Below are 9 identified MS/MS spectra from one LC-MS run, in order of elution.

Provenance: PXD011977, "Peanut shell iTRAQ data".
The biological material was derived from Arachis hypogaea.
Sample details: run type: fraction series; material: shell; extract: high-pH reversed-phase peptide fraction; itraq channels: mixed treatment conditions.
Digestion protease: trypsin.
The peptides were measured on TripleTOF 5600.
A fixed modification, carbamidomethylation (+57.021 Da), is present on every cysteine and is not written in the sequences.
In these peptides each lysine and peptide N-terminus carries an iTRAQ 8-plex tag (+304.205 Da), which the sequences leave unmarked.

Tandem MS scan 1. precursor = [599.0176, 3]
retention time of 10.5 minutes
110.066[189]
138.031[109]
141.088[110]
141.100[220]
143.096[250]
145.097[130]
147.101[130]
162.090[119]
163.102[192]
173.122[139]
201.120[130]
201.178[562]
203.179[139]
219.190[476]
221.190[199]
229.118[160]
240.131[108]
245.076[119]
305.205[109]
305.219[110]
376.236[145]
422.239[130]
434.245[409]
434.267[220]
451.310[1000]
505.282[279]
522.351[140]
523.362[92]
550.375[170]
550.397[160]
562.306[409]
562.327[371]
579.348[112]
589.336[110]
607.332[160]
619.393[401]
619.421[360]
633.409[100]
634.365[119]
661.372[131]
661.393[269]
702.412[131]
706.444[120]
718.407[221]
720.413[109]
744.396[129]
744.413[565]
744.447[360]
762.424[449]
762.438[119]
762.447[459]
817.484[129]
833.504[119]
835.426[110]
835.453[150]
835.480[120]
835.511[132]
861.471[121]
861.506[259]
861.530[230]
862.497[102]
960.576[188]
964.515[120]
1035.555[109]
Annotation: [(451.310, "y1 +K"), (522.351, "y2 +A"), (706.444, "y4 +SP"), (835.480, "y5 +E"), (562.306, "b3 +EAG"), (661.393, "b4 +V"), (762.424, "b5 +T"), (861.506, "b6 +V"), (960.576, "b7 +V"), (817.484, "y5-H2O"), (744.413, "b5-H2O"), (833.504, "a6")]
Sequences that fit:
1. EAGVTVVESPAK	confident, 99%
Mods: only the fixed ones; Precursor mass error: -2.2 ppm

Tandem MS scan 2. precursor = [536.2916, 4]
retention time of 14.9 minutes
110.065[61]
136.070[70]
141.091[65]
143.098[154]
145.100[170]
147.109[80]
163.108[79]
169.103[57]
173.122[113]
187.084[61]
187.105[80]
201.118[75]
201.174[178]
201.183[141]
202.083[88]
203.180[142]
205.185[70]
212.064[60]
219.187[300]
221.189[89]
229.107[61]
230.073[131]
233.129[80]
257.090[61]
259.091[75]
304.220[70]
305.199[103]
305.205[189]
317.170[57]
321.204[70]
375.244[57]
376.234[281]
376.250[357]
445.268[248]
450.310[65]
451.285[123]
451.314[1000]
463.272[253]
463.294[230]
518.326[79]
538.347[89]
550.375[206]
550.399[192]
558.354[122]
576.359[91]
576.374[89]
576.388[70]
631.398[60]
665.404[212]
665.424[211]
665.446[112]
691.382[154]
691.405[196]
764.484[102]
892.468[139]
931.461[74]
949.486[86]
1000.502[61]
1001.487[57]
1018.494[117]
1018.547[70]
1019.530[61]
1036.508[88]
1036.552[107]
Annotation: [(451.314, "y1 +K"), (550.375, "y2 +V"), (665.404, "y3 +D"), (764.484, "y4 +V"), (376.250, "b1 +A"), (463.272, "b2 +S"), (576.359, "b3 +I"), (691.382, "b4 +D"), (892.468, "b6 +NS"), (949.486, "b7 +G"), (1036.508, "b8 +S"), (445.268, "b2-H2O"), (558.354, "b3-H2O"), (931.461, "b7-H2O"), (1018.494, "b8-H2O")]
Sequences that fit:
1. ASIDNSGSIDNVDVK	confident, 99%
Mods: only the fixed ones; Precursor mass error: -2.5 ppm

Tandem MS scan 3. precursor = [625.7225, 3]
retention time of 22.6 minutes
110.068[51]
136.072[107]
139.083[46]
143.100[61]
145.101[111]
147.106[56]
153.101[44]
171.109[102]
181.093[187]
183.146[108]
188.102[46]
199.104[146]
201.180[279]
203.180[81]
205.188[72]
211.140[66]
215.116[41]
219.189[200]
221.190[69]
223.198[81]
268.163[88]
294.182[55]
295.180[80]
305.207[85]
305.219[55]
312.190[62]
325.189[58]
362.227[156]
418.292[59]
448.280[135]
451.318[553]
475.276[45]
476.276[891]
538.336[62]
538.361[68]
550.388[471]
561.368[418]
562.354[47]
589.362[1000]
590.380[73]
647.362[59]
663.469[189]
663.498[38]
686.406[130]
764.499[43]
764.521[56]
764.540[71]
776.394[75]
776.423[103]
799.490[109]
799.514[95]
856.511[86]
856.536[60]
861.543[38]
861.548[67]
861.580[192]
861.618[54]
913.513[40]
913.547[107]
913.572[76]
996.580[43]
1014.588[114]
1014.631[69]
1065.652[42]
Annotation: [(451.318, "y1 +K"), (550.388, "y2 +V"), (663.469, "y3 +I"), (764.521, "y4 +T"), (861.580, "y5 +P"), (362.227, "b1 +G"), (476.276, "b2 +N"), (589.362, "b3 +L"), (686.406, "b4 +P"), (799.490, "b5 +L"), (856.511, "b6 +G"), (913.547, "b7 +G"), (1014.588, "b8 +T"), (996.580, "b8-H2O"), (448.280, "a2"), (561.368, "a3"), (268.163, "internal PLG"), (294.182, "internal PTI-H2O"), (312.190, "internal PTI"), (325.189, "internal NLP")]
Sequences that fit:
1. GNLPLGGTPTIVK	confident, 99%
Mods: only the fixed ones; Precursor mass error: +0.3 ppm

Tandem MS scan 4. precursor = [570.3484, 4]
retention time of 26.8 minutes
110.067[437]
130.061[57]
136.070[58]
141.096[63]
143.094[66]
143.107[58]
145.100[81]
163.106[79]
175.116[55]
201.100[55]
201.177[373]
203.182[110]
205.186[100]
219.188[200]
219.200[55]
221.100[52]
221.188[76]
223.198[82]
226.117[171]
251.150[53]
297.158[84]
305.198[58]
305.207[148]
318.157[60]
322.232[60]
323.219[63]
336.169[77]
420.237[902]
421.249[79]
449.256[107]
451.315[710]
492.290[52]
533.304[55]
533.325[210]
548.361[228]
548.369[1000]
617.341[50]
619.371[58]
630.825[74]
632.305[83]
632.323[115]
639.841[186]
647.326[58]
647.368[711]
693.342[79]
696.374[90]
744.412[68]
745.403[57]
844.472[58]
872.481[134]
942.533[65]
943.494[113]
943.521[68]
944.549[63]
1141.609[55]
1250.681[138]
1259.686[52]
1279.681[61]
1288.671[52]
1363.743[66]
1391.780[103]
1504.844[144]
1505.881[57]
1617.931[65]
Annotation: [(451.315, "y1 +K"), (548.369, "y2 +P"), (420.237, "b1 +D"), (533.325, "b2 +I"), (647.368, "b3 +N"), (744.412, "b4 +P"), (872.481, "b5 +Q"), (943.521, "b6 +A"), (1141.609, "b8 +PT"), (639.841, "b9++ +H"), (1391.780, "b10 +I"), (696.374, "b10++"), (1504.844, "b11 +L"), (1617.931, "b12 +I"), (630.825, "b9-H2O++"), (619.371, "a3"), (226.117, "internal PQ"), (251.150, "internal HI"), (297.158, "internal PQA"), (318.157, "internal PTH-H2O"), (336.169, "internal PTH")]
Sequences that fit:
1. DINPQAPTHILIIPK	confident, 99%
Mods: only the fixed ones; Precursor mass error: -1.1 ppm

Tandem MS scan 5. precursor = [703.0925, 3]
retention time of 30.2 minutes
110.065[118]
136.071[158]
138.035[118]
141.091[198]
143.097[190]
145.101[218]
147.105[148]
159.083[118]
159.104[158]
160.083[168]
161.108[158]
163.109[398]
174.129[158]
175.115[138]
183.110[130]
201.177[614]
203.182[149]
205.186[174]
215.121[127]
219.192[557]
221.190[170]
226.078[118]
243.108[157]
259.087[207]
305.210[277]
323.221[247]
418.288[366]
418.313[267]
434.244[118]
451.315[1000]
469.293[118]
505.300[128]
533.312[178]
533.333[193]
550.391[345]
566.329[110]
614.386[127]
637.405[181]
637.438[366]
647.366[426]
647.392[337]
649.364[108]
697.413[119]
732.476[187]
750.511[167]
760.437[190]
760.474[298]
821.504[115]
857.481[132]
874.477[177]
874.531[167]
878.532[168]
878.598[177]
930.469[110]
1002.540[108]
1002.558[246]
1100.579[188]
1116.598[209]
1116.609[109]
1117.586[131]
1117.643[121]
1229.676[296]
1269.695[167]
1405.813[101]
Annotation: [(451.315, "y1 +K"), (550.391, "y2 +V"), (750.511, "y4 +LS"), (533.333, "b2 +ID"), (647.366, "b3 +N"), (760.437, "b4 +L"), (874.477, "b5 +N"), (1002.558, "b6 +Q"), (1116.598, "b7 +N"), (1229.676, "b8 +I"), (857.481, "b5-NH3"), (1269.695, "b9-NH3"), (697.413, "p-NH3+++"), (305.210, "whole tag")]
Sequences that fit:
1. IDNLNQNIGALSVK	confident, 99%
Mods: only the fixed ones; Precursor mass error: +14.1 ppm

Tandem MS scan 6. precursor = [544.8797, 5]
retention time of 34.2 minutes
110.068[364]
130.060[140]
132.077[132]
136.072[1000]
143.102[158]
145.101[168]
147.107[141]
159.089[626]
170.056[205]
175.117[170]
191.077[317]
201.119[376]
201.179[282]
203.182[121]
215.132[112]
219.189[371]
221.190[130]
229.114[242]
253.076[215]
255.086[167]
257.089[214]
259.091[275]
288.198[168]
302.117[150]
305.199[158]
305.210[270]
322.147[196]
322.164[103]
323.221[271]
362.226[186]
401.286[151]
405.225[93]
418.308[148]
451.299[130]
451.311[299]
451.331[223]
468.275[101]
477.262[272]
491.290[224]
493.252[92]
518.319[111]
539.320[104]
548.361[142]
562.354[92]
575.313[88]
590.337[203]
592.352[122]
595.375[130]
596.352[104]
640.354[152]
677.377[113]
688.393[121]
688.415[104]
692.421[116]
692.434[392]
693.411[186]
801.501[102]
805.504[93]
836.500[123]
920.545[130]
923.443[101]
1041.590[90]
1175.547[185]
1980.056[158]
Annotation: [(175.117, "y1 +R"), (288.198, "y2 +L"), (401.286, "y3 +L"), (595.375, "y5 +GH"), (692.421, "y6 +P"), (805.504, "y7 +L"), (920.545, "y8 +D"), (468.275, "b1 +Y"), (110.068, "imm(H)"), (159.089, "imm(W)"), (305.210, "whole tag")]
Sequences that fit:
1. YWDLYSSESLDHDLPGHLLR	fairly confident, 90%
Mods: only the fixed ones; Precursor mass error: +2.7 ppm

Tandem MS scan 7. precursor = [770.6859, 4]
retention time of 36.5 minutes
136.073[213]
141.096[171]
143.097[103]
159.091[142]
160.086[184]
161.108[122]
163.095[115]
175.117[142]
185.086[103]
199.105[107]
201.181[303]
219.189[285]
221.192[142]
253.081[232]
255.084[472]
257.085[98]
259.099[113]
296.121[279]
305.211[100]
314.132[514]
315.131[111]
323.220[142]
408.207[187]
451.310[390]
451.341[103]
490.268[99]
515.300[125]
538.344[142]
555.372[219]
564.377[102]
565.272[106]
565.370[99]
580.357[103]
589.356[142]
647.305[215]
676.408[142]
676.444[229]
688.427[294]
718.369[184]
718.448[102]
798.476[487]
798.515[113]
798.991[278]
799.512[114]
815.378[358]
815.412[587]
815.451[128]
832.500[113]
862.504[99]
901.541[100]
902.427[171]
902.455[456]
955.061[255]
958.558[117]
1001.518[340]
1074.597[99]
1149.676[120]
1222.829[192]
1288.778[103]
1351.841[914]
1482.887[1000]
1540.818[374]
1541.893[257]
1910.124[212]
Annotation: [(175.117, "y1 +R"), (647.305, "y7"), (815.412, "y9 +PA"), (408.207, "y9++"), (902.427, "y10 +S"), (1001.518, "y11 +V"), (1351.841, "b7"), (1482.887, "b8 +M"), (798.476, "b9++ +L"), (955.061, "b12++ +PTD"), (315.131, "internal AGEG"), (305.211, "whole tag")]
Sequences that fit:
1. KVTTAIEMLPTDVAVSPAGTAGEGR	fairly confident, 90%
Mods: only the fixed ones; Precursor mass error: +9.7 ppm; Organism: Arachis hypogaea

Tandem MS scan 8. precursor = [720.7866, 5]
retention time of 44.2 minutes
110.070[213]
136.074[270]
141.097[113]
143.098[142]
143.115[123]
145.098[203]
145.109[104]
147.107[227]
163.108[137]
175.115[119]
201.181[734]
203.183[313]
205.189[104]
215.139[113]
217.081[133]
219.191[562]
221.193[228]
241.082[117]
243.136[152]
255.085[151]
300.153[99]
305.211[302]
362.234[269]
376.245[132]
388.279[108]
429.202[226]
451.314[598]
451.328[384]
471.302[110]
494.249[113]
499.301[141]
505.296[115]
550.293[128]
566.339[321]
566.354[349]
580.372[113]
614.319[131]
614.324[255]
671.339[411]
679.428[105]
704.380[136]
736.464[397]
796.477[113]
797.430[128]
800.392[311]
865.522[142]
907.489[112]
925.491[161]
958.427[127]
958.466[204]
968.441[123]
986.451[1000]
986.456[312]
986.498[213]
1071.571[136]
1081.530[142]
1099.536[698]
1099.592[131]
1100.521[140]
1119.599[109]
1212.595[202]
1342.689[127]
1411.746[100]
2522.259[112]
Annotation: [(451.314, "y1 +K"), (566.339, "y2 +D"), (679.428, "y3 +L"), (736.464, "y4 +G"), (362.234, "b1 +G"), (499.301, "b2 +H"), (614.319, "b3 +D"), (671.339, "b4 +G"), (800.392, "b5 +E"), (429.202, "b6++ +G"), (986.451, "b7 +E"), (1099.536, "b8 +L"), (1212.595, "b9 +L"), (968.441, "b7-H2O"), (1081.530, "b8-H2O"), (471.302, "a2"), (300.153, "internal GEL"), (110.070, "imm(H)"), (305.211, "whole tag")]
Sequences that fit:
1. GHDGEGELLEFKTDEEQVIEGLDK	confident, 99%
Mods: only the fixed ones; Precursor mass error: +5.4 ppm

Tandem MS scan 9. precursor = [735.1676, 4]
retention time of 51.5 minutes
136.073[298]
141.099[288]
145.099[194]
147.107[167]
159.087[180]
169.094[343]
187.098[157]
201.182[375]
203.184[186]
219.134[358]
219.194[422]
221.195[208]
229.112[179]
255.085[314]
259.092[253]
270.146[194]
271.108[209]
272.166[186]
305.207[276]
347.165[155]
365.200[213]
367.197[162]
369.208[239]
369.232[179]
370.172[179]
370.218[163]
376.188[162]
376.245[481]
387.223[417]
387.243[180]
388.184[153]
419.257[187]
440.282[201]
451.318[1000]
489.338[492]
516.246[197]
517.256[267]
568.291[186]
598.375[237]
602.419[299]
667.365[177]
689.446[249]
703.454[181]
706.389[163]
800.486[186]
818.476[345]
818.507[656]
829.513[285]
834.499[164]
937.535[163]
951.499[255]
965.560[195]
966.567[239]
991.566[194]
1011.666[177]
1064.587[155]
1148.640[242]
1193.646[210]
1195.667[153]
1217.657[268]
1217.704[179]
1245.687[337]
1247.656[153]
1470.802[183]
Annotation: [(219.134, "y2 +TV"), (387.223, "y4 +PA"), (1064.587, "y11"), (376.245, "b1 +A"), (489.338, "b2 +L"), (602.419, "b3 +L"), (689.446, "b4 +S"), (818.507, "b5 +E"), (965.560, "b6 +F"), (937.535, "b14++"), (272.166, "y3-H2O"), (369.208, "y4-H2O"), (800.486, "b5-H2O"), (1217.657, "b20-H2O++"), (270.146, "internal PAT"), (370.218, "internal NRV"), (376.188, "internal EFV")]
Sequences that fit:
1. ALLSEFVEIPAENRVPPSTPVPATV	fairly confident, 90%
Mods: only the fixed ones; Precursor mass error: +8.4 ppm; Organism: Arachis hypogaea